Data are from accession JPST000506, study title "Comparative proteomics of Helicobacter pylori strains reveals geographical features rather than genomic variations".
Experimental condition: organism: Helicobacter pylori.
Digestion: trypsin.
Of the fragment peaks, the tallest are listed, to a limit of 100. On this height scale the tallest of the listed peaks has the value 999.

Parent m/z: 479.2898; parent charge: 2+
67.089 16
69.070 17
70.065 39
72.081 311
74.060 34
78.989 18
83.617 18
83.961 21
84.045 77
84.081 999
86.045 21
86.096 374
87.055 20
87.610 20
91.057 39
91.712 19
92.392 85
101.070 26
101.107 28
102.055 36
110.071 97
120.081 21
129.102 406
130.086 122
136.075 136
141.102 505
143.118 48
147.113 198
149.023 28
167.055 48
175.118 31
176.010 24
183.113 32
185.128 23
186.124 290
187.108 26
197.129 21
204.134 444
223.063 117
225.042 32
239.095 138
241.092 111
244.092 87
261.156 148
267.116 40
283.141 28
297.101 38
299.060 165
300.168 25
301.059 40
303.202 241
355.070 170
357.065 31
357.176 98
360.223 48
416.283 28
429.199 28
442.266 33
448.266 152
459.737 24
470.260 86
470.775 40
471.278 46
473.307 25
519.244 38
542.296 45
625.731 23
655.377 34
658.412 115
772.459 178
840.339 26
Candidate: [Carbamidomethyl]-KNELIVGK, probability 70% or K[Carbamidomethyl]NELIVGK, probability 20%
From protein: tRNA-specific 2-thiouridylase MnmA (mnmA, Q9ZJQ0)
Residues: 256-263
Observed mass: 956.565 Da
Assignments (best match):
mz,ion
147.113,y1
204.134,y2
303.202,y3
416.283,y4
658.412,y6
772.459,y7
186.124,b1
300.168,b2
542.296,b4
655.377,b5
129.102,y1-H2O
130.086,y1-NH3
187.108,y2-NH3
283.141,b2-NH3
470.775,prec-NH3^2
357.176,internal NEL
470.260,internal NELI
72.081,imm V
84.045,imm E-H2O
84.081,imm K-NH3
86.096,imm L/I
87.055,imm N
101.107,imm K
102.055,imm E
471.278,prec-NH3^2 M+1